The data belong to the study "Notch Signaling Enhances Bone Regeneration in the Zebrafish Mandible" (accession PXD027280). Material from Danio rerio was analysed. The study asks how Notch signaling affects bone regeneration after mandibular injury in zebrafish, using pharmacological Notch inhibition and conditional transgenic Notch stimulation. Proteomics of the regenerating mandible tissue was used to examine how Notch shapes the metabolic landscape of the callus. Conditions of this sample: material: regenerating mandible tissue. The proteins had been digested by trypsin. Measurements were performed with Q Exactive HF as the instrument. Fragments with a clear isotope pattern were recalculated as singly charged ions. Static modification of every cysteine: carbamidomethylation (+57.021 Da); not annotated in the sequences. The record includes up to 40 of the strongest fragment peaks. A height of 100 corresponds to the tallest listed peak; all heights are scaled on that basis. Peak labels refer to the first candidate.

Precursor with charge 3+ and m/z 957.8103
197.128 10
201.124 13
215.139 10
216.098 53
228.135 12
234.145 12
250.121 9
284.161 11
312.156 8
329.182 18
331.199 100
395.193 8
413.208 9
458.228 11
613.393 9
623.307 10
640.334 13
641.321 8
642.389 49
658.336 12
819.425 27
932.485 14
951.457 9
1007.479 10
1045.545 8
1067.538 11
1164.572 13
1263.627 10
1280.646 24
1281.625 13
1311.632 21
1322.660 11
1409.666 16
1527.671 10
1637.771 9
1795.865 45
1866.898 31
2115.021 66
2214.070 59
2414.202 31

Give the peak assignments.
mz,ion
234.145,y_2
331.199,y_3
642.389,y_6
1067.538,y_9
1280.646,y_12
1409.666,y_13
1637.771,y_15
1795.865,y_17
1866.898,y_18
1007.479,y_19++
2115.021,y_20
2214.070,y_21
2414.202,y_23
216.098,b_2
329.182,b_3
458.228,b_4
658.336,b_6
1263.627,y_12-NH3
312.156,b_3-NH3
640.334,b_6-H2O
641.321,b_6-NH3
197.128,internal TI-H2O
201.124,internal SL
215.139,internal TI
228.135,internal NL

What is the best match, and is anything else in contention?
TNLESLVTFAGTDLEGGVCQHPTIPSK (prob. 99%)

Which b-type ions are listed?
b2, b3, b4 and b6.

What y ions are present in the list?
y2, y3, y6, y9, y12, y13, y15, y17, y18, y19, y20, y21 and y23.

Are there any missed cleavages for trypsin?
Missed sites: 0.

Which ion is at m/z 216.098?
m/z 216.098 is due to b_2, that is, the first 2 residues (TN), charge 1+.